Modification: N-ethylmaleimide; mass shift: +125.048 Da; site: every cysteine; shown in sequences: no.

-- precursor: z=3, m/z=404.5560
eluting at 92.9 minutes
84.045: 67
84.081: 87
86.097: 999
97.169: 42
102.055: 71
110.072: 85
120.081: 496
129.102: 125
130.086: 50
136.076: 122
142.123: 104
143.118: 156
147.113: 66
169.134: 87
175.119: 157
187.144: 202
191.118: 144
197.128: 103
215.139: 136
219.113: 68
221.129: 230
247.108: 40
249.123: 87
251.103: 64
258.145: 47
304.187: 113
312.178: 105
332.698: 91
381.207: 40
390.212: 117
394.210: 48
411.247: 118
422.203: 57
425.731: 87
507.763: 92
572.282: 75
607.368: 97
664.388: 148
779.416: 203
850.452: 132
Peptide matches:
  TLFAEPQHLR: probable, 90%
PTMs: none | Theoretical neutral mass: 1210.6459 Da | Precursor mass error: +0.3 ppm | Share of listed intensity explained: 58% | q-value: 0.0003 | Order taken from the database: T1-L2, E5-L9
Peak identities: 84.05: Imm-E-H2O | 86.10: Imm-L/I | 102.06: Imm-E | 110.07: Imm-H | 120.08: Imm-F | 175.12: y1 | 187.14: a2 | 191.12: internal FA-CO | 197.13: b2-H2O | 215.14: b2 | 219.11: internal FA | 381.21: y6-H2O++ | 390.21: y6++ | 425.73: y7++ | 779.42: y6 | 850.45: y7

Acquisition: This sample is of Drosophila melanogaster origin. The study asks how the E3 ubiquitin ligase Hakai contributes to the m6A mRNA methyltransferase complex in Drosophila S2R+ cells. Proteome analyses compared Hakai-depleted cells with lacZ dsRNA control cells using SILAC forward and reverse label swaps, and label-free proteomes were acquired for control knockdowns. Recorded for this sample: strain: S2R+; material: cells; genotype: control knockdown (lacZ dsRNA). Cleavage enzyme: trypsin. Data were collected with HCD fragmentation on Q Exactive Plus.